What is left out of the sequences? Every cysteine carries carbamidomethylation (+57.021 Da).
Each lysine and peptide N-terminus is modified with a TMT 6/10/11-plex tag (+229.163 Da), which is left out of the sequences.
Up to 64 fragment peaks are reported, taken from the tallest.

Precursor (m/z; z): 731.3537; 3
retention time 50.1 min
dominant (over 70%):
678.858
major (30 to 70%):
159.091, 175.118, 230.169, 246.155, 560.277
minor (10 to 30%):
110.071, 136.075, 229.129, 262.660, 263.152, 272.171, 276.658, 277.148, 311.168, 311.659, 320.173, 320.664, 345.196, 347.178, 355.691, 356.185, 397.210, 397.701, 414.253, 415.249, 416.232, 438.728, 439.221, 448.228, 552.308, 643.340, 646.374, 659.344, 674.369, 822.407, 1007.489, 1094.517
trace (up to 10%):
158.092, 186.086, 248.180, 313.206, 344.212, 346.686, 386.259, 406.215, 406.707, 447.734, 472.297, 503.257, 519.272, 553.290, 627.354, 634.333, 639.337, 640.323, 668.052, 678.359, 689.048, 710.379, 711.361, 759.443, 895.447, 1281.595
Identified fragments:
* 175.118 = y1
* 246.155 = y2
* 503.257 = y5
* 560.277 = y6
* 659.344 = y7
* 822.407 = y8
* 1007.489 = y10
* 1094.517 = y11
* 344.212 = b1
* 415.249 = b2
* 552.308 = b3
* 276.658 = b3 2+
* 639.337 = b4
* 320.173 = b4 2+
* 710.379 = b5
* 355.691 = b5 2+
* 406.215 = b6 2+
* 158.092 = y1-NH3
* 229.129 = y2-NH3
* 311.168 = b4-H2O 2+
* 311.659 = b4-NH3 2+
* 346.686 = b5-H2O 2+
* 347.178 = b5-NH3 2+
* 397.210 = b6-H2O 2+
* 397.701 = b6-NH3 2+
* 895.447 = b7-NH3
* 447.734 = b7-H2O 2+
* 448.228 = b7-NH3 2+
* 186.086 = internal-GQ
* 110.071 = H immonium
* 136.075 = Y immonium
* 159.091 = W immonium
* 230.169 = cleaved tag
First choice: NAHSATTWSGQYVGGAEAR (good, 90%)
Mods: only the fixed ones
Chemical formula: C91[13C]4H143N28[15N]O31
Bond coverage: 14 of 18
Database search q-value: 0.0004
Species: Streptomyces avidinii
Precursor neutral mass: 2191.039 Da
Order taken from the database: T7-W8, G10-Q11, G15-E17

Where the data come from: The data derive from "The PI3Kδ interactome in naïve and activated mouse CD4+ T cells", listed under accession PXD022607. Organism of origin: Mus musculus. Recorded for this sample: material: CD4+ T cell blasts; extract: streptavidin affinity purification; mixed: p110δ-AviTag vs control pull-down, unstimulated vs TCR-stimulated. Digestion: trypsin. These are HCD spectra acquired on Q Exactive Plus.